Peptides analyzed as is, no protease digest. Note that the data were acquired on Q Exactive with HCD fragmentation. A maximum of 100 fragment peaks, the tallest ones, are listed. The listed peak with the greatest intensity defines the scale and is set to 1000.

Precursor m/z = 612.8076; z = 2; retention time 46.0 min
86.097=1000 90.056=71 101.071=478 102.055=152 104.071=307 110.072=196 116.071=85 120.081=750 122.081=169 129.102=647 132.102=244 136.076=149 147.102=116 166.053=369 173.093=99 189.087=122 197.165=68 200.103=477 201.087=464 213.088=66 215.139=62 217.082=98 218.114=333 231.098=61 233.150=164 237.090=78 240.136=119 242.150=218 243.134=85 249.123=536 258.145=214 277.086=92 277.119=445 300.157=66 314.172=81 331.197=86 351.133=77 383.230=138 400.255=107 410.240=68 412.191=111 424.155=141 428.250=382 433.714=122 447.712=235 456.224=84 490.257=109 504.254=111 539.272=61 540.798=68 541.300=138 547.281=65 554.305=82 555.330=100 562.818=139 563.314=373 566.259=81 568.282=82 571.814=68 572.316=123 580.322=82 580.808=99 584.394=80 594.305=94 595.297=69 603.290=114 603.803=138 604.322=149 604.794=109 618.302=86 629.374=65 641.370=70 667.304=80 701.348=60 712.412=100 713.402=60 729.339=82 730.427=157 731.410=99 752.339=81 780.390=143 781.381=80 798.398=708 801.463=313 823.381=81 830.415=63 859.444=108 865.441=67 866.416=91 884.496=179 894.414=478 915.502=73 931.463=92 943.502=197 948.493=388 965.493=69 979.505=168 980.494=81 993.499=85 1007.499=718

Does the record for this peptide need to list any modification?
Yes, namely oxidation on M3.

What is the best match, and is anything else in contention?
FEM[+15.9949]ATRAALQA 0.99

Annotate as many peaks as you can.
  90.06 y1
  218.11 y2
  331.20 y3
  629.37 y6
  730.43 y7
  801.46 y8
  948.49 y9
  539.27 y10++
  277.12 b2
  424.16 b3
  752.34 b6
  823.38 b7
  412.19 b7++
  894.41 b8
  447.71 b8++
  1007.50 b9
  504.25 b9++
  568.28 b10++
  200.10 y2-H2O
  201.09 y2-NH3
  314.17 y3-NH3
  712.41 y7-H2O
  713.40 y7-NH3
  884.50 y9-CH4SO
  931.46 y9-NH3
  830.42 b8-CH4SO
  943.50 b9-CH4SO
  249.12 a2
  866.42 a8
  979.51 a9
  580.81 precursor-CH4SO++
  603.80 precursor-H2O++
  173.09 int AT
  242.15 int LQ
  277.09 int EM[+15.9949]
  86.10 Imm-L/I
  101.07 Imm-Q
  102.06 Imm-E
  120.08 Imm-F

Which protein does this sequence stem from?
Transforming protein RhoA (RHOA, P61586), residues 171 to 181.

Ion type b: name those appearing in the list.
b2, b3, b6, b7, b8, b9 and b10.

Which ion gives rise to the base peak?
m/z 86.097 is identified as Imm-L/I, representing the immonium ion of leucine or isoleucine.